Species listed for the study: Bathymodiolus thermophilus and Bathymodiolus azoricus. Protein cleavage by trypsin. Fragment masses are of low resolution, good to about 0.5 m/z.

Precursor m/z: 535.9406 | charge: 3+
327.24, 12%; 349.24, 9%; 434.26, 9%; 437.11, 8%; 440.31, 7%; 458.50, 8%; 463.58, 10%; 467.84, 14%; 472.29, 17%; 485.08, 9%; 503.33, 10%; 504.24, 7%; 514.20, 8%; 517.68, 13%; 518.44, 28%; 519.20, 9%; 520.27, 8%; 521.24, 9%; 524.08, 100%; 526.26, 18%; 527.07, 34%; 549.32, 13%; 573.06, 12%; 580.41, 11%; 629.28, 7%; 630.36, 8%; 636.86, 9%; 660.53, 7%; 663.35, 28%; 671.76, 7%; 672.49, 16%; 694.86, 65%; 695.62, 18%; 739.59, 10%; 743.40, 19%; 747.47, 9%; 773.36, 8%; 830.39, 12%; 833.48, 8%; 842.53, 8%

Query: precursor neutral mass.
It comes to 1604.800 Da, via (m/z − 1.00728) × 3.

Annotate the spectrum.
349.24: y3 +TTK
549.32: y5 +SI
663.35: y6 +N
833.48: y8 +GL
467.84: y9^2+ +T
739.59: y14^2+
773.36: b8
830.39: b9 +G
472.29: b10^2+ +L
629.28: b13^2+ +NSI
440.31: b5-H2O

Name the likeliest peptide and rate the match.
GASNQDVTGLNSITTK
Conf.: confident, 99%

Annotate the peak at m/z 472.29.
m/z 472.29 is identified as b10^2+, representing the first 10 residues (GASNQDVTGL), charge 2+.

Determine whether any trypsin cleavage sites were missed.
None were missed.

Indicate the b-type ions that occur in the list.
b8, b9, b10 and b13.

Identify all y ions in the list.
y3, y5, y6, y8, y9 and y14.